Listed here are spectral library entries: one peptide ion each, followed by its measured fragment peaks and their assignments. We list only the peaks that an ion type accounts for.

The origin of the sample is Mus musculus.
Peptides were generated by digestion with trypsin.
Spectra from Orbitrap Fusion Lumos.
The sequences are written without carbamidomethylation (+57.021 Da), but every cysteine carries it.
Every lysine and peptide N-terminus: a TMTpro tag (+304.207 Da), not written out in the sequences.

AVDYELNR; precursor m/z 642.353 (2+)
102.055 80 immonium E
112.088 86 immonium R-NH3
136.076 285 immonium Y
158.094 105 y1-NH3
175.120 494 y1
265.121 58 int(YE-CO)
272.137 124 y2-NH3
279.098 50 int(DY)
289.164 58 y2
293.114 114 int(YE)
305.215 129 tag ion
348.259 50 a1
376.254 142 b1
385.223 94 y3-NH3
402.246 233 y3
408.145 74 int(DYE)
475.322 67 b2
531.293 80 y4
590.350 344 b3
677.329 78 y5-NH3
694.354 999 y5
753.416 171 b4
882.446 220 b5
908.453 94 y7
How sure: 99%

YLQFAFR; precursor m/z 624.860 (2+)
101.072 134 immonium Q
112.087 201 immonium R-NH3
120.081 999 immonium F
136.076 248 immonium Y
158.093 246 y1-NH3
175.120 891 y1
322.189 73 y2
347.174 86 int(QFA)
389.221 78 int(LQF)
393.226 80 y3
440.288 83 a1
468.283 238 b1
540.297 132 y4
581.362 227 b2
709.425 363 b3
781.440 128 y6
856.496 107 b4
927.534 87 b5
How sure: 99%